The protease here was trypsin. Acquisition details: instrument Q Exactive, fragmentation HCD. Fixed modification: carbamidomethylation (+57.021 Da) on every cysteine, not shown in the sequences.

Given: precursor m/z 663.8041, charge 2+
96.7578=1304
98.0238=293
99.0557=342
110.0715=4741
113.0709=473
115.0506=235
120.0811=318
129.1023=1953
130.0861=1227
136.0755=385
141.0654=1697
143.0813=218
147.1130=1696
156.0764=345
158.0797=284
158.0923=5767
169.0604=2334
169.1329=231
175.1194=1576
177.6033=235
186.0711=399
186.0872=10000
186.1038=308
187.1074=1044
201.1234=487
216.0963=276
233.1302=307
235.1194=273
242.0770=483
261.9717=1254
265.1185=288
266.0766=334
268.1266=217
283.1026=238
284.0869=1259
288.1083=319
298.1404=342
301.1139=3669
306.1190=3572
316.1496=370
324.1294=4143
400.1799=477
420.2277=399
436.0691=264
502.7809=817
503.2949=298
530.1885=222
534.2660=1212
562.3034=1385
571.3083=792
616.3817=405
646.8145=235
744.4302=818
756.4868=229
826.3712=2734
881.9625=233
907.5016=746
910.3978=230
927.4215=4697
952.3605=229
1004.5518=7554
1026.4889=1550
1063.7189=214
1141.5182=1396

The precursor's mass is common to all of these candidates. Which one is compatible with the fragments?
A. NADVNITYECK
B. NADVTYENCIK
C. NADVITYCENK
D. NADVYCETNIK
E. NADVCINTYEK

Answer: B
Tally of matched b and y ions: 7 for A, 10 for B, 7 for C, 7 for D and 7 for E.

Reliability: confident, 99%
Assignments: 147.11 is y1 | 420.23 is y3 | 534.27 is y4 | 826.37 is y6 | 927.42 is y7 | 1026.49 is y8 | 1141.52 is y9 | 186.09 is b2 | 301.11 is b3 | 400.18 is b4 | 129.10 is y1-H2O | 130.09 is y1-NH3 | 910.40 is y7-NH3 | 169.06 is b2-NH3 | 283.10 is b3-H2O | 284.09 is b3-NH3 | 158.09 is a2 | 201.12 is int VT | 265.12 is int TY | 298.14 is int DVT-H2O | 316.15 is int DVT | 136.08 is imm. Y
Probably mixed in: GEHPYQISLQR (2+), giving 175.12 is y1 | 324.13 is b3 | 503.29 is y4 | 744.43 is y6 | 907.50 is y7 | 1004.55 is y8